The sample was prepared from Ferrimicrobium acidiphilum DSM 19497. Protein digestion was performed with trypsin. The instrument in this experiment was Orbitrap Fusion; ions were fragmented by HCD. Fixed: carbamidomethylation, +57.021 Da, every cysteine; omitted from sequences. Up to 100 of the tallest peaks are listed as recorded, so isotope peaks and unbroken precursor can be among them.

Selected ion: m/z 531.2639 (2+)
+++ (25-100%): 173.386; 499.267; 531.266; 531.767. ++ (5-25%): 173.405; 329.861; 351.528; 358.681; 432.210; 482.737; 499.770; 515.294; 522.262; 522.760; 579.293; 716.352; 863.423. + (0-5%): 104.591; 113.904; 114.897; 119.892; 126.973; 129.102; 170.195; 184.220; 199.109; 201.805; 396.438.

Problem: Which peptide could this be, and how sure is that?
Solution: PTFHGTVM[Oxidation]R (confidence 0.99)

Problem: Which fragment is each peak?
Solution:
precursor^2: 531.27
precursor^2+i: 531.77
precursor-64^2: 499.27
y5: 579.29
precursor-64^2+i: 499.77
y8^2: 482.74
y4: 522.26
y6: 716.35
y7: 863.42
y6^2: 358.68
y7^2: 432.21
y5-64: 515.29
b2: 199.11

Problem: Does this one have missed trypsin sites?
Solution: None present.

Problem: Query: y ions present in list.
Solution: y4, y5, y6, y7 and y8.

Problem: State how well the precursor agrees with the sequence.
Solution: A theoretical m/z of 531.2635 puts the error at +0.8 ppm.

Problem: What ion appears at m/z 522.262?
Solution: It is y4 at m/z 522.262: the last 4 residues (TVMR), charge 1+.